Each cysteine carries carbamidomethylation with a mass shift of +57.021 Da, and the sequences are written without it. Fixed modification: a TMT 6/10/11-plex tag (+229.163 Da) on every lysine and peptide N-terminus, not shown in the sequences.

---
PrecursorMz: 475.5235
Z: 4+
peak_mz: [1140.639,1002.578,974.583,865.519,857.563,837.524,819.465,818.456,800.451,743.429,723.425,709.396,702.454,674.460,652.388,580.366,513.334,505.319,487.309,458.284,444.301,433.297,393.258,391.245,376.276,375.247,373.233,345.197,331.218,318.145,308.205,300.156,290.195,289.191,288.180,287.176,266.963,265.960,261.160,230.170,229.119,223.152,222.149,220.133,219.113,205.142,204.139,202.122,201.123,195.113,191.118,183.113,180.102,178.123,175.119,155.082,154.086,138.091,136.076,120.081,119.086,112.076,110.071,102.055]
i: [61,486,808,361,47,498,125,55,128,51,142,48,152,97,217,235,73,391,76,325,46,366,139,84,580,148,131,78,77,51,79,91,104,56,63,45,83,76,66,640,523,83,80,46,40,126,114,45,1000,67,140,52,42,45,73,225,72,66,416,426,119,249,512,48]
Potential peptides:
1. DKYHPGYFGK | secure, 99%
PTMs: only the fixed ones | Elemental formula: C82[13C]12H138N17[15N]3O21 | Monoisotopic mass: 1898.0659 Da | Matched intensity: 49% | Cleavages seen: 9 of 9 | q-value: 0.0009 | Protein: Large ribosomal subunit protein uL15 (RPL27A, P46776) | Position in protein: 46-55 | Observed mass: 1898.065 Da | Peptide ends: one end was not made by the enzyme
Peak labels: y1 = 376.276; y2 = 433.297; y3 = 580.366; y4 = 743.429; y5 = 800.451; b1 = 345.197; b2 = 702.454; b3 = 865.519; b4 = 1002.578; a2 = 674.460; a3 = 837.524; a4 = 974.583; int. PGY = 318.145; immonium H = 110.071; immonium F = 120.081; immonium Y = 136.076; intact tag = 230.170

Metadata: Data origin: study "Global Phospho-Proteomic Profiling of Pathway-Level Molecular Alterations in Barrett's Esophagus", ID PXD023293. Sample: Homo sapiens. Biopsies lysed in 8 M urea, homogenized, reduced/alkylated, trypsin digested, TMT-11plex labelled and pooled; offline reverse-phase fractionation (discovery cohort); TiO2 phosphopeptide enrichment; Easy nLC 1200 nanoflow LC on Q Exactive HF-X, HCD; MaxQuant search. Experimental condition: material: esophageal biopsy; multiplexed: Barrett's esophagus, paired adjacent normal and non-Barrett's control biopsies. The protease used was trypsin. The measurements were made on Q Exactive HF-X. The peak lists were processed by MaxQuant, which moves fragments of known charge to their 1+ m/z.